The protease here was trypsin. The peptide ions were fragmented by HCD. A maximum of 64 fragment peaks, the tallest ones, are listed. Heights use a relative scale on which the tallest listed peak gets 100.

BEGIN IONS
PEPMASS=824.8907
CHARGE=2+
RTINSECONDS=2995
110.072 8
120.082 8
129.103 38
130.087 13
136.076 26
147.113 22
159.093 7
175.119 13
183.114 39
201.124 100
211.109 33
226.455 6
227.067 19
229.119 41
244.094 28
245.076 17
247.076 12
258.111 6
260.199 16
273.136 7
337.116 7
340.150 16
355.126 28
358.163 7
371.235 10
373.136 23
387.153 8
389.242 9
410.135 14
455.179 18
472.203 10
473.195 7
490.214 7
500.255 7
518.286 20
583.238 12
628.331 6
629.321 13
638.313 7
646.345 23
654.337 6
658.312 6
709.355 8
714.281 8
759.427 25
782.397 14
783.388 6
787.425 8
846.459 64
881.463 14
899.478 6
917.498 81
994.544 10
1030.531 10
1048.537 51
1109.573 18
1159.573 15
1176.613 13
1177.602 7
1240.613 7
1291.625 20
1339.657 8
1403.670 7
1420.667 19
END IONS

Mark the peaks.
y(1) = 147.113, y(2) = 260.199, y(3) = 389.242, y(4) = 518.286, y(5) = 646.345, y(6) = 759.427, y(7) = 846.459, y(8) = 917.498, y(9) = 1048.537, y(11) = 1291.625, y(12) = 1420.667, b(2) = 229.119, b(3) = 358.163, b(4) = 473.195, y(1)-H2O = 129.103, y(1)-NH3 = 130.087, y(3)-H2O = 371.235, y(5)-H2O = 628.331, y(5)-NH3 = 629.321, y(8)-H2O = 899.478, y(9)-H2O = 1030.531, y(10)-NH3 = 1159.573, b(2)-H2O = 211.109, b(3)-H2O = 340.150, b(4)-H2O = 455.179, b(5)-H2O = 583.238, b(6)-H2O = 714.281, a(2) = 201.124, internal ED-H2O = 227.067, internal DQ = 244.094, internal ED = 245.076, internal QE = 258.111, internal EDQ-H2O = 355.126, internal EDQ = 373.136, internal QEE = 387.153, internal VEDQ = 472.203

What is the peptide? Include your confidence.
EVEDQMASLQEELK
ID confidence: 0.99

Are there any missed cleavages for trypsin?
It has none.

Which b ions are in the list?
b2, b3 and b4.

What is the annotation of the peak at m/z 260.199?
Ion: y(2). m/z: 260.199. Corresponds to the last 2 residues (LK), charge 1+.

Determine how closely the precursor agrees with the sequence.
Theory gives m/z 824.8904; the error is then +0.4 ppm.